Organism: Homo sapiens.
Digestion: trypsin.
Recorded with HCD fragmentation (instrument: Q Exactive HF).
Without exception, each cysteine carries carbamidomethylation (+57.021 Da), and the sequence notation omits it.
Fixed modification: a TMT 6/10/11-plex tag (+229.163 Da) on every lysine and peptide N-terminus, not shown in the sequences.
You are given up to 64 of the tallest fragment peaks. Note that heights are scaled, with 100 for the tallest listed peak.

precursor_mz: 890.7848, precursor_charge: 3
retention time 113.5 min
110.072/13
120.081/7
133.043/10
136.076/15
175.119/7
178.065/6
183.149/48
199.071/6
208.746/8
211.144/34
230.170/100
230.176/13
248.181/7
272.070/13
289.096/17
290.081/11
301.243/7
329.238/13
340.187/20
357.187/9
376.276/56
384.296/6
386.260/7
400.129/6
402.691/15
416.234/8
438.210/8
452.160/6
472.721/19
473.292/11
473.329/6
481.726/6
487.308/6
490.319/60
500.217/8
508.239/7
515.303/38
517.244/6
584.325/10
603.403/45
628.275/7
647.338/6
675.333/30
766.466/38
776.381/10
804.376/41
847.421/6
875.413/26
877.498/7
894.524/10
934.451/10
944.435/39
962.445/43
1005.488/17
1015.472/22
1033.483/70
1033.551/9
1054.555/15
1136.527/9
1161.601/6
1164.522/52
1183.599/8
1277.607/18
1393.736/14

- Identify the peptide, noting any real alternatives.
  VGECEASAMLPLECQYLNK (prob. 99%)

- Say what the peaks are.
  y1	376.276
y2	490.319
y3	603.403
y4	766.466
y5	894.524
y6	1054.555
y7	1183.599
y9	1393.736
b1	329.238
b2	386.260
b3	515.303
b4	675.333
b5	804.376
b6	875.413
b7	962.445
b8	1033.483
b9	1164.522
b10	1277.607
y2-NH3	473.292
y5-NH3	877.498
b7-H2O	944.435
b8-H2O	1015.472
a1	301.243
a3	487.308
a4	647.338
a5	776.381
a6	847.421
a7	934.451
a8	1005.488
a9	1136.527
internal-LP-CO	183.149
internal-LP	211.144
internal-EC-H2O	272.070
internal-CQ	289.096
internal-EC	290.081
internal-PLE	340.187
internal-CQY	452.160
internal-PLEC	500.217
internal-PLECQ	628.275
imm(C(cam))	133.043
imm(Y)	136.076
intact tag	230.170

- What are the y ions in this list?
  y1, y2, y3, y4, y5, y6, y7 and y9.

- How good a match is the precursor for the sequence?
  The theoretical value, m/z 890.7829, yields a relative error of +2.1 ppm.

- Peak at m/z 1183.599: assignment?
  The identity of the m/z 1183.599 peak is y7: the last 7 residues (ECQYLNK), charge 1+.